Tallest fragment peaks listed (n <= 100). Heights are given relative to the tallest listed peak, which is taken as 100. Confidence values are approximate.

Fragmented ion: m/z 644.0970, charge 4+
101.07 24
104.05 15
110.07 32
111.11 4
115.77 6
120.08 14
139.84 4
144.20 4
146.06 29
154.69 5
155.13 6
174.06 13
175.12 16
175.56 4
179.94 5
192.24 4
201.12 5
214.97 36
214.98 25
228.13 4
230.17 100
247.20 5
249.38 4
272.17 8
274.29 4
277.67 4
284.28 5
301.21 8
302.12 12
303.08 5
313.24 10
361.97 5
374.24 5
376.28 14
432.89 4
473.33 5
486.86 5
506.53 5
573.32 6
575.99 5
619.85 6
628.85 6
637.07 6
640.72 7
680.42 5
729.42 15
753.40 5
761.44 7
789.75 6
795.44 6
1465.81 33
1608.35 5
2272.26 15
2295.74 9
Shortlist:
1) [Acetyl]-MQSNK[TMT6plex]TFNLEK[TMT6plex]QNHTPR (probable, 90%)
Modifications: acetylation on the N-terminus, a TMT 6/10/11-plex tag on K5 and a TMT 6/10/11-plex tag on K11
Theoretical neutral mass: 2572.3586 Da
Precursor mass error: +0.1 ppm
Bonds covered: 6 of 16
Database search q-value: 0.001
Protein: Non-POU domain-containing octamer-binding protein (NONO, Q15233)
Position in protein: 1-17
Species: Homo sapiens
Neutral mass: 2572.359 Da
Order not fixed by the main ion series: S3-F7, N8-L9, E10-T15
Annotation:
| m/z | ion |
|---|---|
| 101.07 | imm(Q) |
| 104.05 | imm(M) |
| 110.07 | imm(H) |
| 120.08 | imm(F) |
| 146.06 | a1 |
| 174.06 | b1 |
| 175.12 | y1 |
| 230.17 | cleaved tag |
| 272.17 | y2 |
| 302.12 | b2 |
| 619.85 | y8²⁺ |
| 729.42 | internal EK[TMT6plex]QN |
| 1465.81 | y10 |
| 2272.26 | y15 |

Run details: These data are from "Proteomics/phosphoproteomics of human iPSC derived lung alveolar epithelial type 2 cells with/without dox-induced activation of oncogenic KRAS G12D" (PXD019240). Taxon: Homo sapiens. Tryptic digestion, TMT 10-plex labelling of eight samples, pooling, basic reversed-phase HPLC into 12 fractions; each fraction analysed directly for proteome and after phosphopeptide enrichment; HCD on Q Exactive HF-X; MaxQuant/Andromeda peak lists. Sample details: strain: iPSC line with NKX2-1 GFP and SFTPC tdTomato reporters; material: iPSC-derived alveolar epithelial type 2 cells; genotype: doxycycline-inducible KRAS G12D in AAVS1; extract: whole proteome; tmt mix: doxycycline vs vehicle. Protein cleavage by trypsin. Spectra were acquired on Q Exactive HF-X. Fragment peaks have been charge-reduced to 1+ wherever their charge could be determined.